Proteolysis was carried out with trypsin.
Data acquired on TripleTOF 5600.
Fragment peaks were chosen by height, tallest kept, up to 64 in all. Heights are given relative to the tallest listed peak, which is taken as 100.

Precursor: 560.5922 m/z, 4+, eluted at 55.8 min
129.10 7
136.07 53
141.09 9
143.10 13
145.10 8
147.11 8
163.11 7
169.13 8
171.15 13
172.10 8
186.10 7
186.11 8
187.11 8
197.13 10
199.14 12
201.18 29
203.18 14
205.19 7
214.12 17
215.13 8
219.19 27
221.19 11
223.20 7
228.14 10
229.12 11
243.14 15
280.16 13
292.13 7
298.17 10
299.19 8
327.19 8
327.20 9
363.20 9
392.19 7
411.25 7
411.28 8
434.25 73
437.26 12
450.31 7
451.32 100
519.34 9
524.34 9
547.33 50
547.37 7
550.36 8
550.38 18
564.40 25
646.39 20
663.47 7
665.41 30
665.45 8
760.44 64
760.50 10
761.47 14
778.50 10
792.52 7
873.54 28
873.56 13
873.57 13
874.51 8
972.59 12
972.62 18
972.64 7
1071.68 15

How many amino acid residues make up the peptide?
The peptide is 15 residues long.

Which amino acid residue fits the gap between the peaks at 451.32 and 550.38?
Between the peaks lies a gap of 99.06, matching valine (V), for which the residue mass is 99.07.

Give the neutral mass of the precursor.
That works out to 2238.340 Da: (m/z − 1.00728) × 4.

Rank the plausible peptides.
  (+304.21)-ELVNLVVVAGYIDVK(+304.21) 0.99

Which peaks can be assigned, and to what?
y1 = 451.32, y2 = 550.38, y3 = 665.41, y4 = 778.50, b1 = 434.25, b2 = 547.33, b3 = 646.39, b4 = 760.44, b5 = 873.54, b6 = 972.59, b7 = 1071.68, y4-H2O = 760.50, y4-NH3 = 761.47, a2 = 519.34, VV-CO internal = 171.15, VV internal = 199.14, VN internal = 214.12, Y immonium = 136.07

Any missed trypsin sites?
No.

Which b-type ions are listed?
b1, b2, b3, b4, b5, b6 and b7.